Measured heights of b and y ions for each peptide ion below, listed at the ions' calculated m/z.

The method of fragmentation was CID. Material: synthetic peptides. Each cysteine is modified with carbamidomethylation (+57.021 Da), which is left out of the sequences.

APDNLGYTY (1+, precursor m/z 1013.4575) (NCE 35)
398.167 15 b_4
511.251 81 b_5
568.273 31 b_6
616.298 12 y_5
730.341 19 y_6
731.336 100 b_7
832.384 92 b_8
845.368 12 y_7
942.420 19 y_8

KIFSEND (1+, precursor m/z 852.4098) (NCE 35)
248.088 4 y_2
377.130 8 y_3
389.255 30 b_3
464.162 12 y_4
476.287 15 b_4
605.329 100 b_5
611.231 72 y_5
719.372 57 b_6
724.315 33 y_6

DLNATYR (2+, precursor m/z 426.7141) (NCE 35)
175.119 4 y_1
229.118 40 b_2
312.659 12 y_5++
338.182 10 y_2
343.161 13 b_3
369.201 15 y_6++
414.198 19 b_4
439.230 29 y_3
510.267 34 y_4
515.246 4 b_5
624.310 100 y_5
678.309 1 b_6

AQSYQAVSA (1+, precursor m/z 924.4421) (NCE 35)
450.198 6 b_4
475.251 2 y_5
578.257 9 b_5
638.314 4 y_6
649.294 12 b_6
725.346 4 y_7
748.362 100 b_7
835.394 51 b_8
853.405 1 y_8